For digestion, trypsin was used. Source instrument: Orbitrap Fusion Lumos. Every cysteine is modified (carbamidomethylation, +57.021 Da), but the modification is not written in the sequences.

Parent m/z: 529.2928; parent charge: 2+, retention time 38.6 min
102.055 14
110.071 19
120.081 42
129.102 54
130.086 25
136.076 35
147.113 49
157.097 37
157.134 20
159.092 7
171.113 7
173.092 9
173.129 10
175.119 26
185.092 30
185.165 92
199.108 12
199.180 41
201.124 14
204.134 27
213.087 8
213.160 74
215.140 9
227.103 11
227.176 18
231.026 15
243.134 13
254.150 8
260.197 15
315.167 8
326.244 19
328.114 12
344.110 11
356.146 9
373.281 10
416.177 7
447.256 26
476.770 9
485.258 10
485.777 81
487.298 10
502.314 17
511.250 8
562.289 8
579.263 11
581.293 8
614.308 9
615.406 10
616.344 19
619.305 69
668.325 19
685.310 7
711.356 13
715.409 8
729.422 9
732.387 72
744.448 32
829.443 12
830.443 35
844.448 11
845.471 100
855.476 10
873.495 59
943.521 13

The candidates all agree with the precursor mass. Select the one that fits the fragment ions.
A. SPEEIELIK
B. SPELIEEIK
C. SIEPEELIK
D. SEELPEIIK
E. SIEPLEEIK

Choose A, SPEEIELIK.

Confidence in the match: confident
Labelled peaks: y(1) = 147.113 | y(2) = 260.197 | y(3) = 373.281 | y(5) = 615.406 | y(6) = 744.448 | y(7) = 873.495 | y(8)++ = 485.777 | b(2) = 185.092 | b(6) = 685.310 | y(1)-H2O = 129.102 | y(1)-NH3 = 130.086 | y(7)-H2O = 855.476 | y(8)-H2O++ = 476.770 | a(2) = 157.097 | int. PEE = 356.146 | int. EIEL = 485.258 | int. PEEIEL = 711.356 | E immonium = 102.055